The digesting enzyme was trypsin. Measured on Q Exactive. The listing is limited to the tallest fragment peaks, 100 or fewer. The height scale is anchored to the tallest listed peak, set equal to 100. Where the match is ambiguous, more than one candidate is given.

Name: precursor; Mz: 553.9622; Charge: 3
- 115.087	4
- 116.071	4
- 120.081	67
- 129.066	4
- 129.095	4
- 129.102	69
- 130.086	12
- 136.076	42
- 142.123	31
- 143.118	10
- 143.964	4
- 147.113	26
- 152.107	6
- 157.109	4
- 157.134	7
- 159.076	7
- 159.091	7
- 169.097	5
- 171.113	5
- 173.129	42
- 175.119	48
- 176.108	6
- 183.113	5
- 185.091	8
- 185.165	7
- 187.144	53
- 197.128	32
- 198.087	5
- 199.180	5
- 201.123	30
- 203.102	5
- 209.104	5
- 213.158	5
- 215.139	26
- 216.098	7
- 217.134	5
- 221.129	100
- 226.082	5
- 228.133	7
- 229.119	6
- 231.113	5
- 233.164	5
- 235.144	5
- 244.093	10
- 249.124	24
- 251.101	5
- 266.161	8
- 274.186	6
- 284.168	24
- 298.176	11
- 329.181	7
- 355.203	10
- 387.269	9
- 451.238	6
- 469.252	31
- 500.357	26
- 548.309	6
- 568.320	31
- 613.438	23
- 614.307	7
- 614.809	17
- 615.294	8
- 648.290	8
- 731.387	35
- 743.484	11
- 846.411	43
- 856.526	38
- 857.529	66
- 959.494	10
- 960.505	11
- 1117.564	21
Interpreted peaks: y1 (147.113) | y2 (284.168) | y4 (469.252) | y5 (568.320) | y6 (731.387) | y7 (846.411) | y8 (959.494) | y10 (1117.564) | b2 (215.139) | y1-H2O (129.102) | y1-NH3 (130.086) | y2-H2O (266.161) | y4-H2O (451.238) | y11-H2O²⁺ (614.307) | b2-H2O (197.128) | b3-H2O (298.176) | a2 (187.144) | int. TVQ (329.181) | Imm-Y (136.076) | y8 isotope (960.505)
Leading candidate: ITTVQSAIDYVNAHK
ID confidence: high
PTMs: none; Calculated mass: 1658.8628 Da; Share of listed intensity explained: 40%; Bond coverage: 9 of 14; Observed mass: 1658.865 Da